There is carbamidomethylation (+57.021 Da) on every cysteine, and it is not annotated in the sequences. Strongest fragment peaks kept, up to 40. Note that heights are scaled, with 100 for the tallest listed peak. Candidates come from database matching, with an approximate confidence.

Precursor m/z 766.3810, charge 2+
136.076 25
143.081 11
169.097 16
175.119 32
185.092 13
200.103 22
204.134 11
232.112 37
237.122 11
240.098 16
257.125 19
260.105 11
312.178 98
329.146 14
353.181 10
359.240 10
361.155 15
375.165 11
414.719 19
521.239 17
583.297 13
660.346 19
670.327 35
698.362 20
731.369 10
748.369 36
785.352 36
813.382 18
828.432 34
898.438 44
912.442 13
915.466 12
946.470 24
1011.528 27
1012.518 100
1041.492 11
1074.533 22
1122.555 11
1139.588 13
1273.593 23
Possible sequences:
1. YTQQLLDSGVDHR (0.99)
Mass error: +3.1 ppm
Explained intensity: 39%
Cleavages seen: 8 of 12
Source protein: Multifunctional fusion protein (glyQS, Q0RP65)
Position in protein: 841-853
Protein's organism: Frankia alni
Observed mass: 1530.747 Da
Residues the ladder does not order: Y1-Q3, G9-D11
Matched peaks: immonium Y = 136.076; y1 = 175.119; a2 = 237.122; y2 = 312.178; b3-H2O = 375.165; b4 = 521.239; y5 = 583.297; y6 = 670.327; y7 = 785.352; y8 = 898.438; y9 = 1011.528; y10-NH3 = 1122.555; y10 = 1139.588

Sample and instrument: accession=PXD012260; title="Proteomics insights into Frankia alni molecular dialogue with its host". This sample is of Frankia alni ACN14a origin. The sample: strain: ACN14a. Protease used: trypsin. Data acquired on Q Exactive.